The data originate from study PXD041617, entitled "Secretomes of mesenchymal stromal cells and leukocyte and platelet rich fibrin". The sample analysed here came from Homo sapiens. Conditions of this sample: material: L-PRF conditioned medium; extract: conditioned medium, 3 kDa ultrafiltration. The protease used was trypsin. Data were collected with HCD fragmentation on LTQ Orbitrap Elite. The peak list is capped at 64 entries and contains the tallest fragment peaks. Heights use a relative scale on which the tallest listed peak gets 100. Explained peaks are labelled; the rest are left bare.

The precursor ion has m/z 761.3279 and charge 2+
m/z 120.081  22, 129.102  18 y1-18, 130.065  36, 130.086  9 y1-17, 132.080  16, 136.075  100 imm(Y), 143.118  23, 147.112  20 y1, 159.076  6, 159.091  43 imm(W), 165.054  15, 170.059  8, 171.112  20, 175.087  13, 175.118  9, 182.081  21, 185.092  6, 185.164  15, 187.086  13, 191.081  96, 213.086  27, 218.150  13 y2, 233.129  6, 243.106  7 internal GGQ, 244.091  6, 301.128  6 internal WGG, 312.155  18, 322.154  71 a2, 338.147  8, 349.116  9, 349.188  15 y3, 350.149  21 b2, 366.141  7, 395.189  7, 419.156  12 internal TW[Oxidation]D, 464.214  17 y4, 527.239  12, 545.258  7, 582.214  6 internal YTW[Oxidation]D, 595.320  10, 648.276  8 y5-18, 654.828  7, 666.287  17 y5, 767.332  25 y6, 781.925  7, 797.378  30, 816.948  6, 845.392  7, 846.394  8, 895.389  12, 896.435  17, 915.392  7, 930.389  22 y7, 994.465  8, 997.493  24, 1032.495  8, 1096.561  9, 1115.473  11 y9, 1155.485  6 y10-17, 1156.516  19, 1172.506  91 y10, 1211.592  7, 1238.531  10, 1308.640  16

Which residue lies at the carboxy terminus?
K = lysine.

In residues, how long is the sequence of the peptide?
12 residues in total.

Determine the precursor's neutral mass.
Subtract 1.00728 from the m/z and multiply the result by 2: 1520.641 Da.

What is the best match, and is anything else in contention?
YWGGQYTW[Oxidation]DMAK
Reliability: 0.99

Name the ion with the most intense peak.
For m/z 136.075, the assignment is imm(Y): the immonium ion of tyrosine.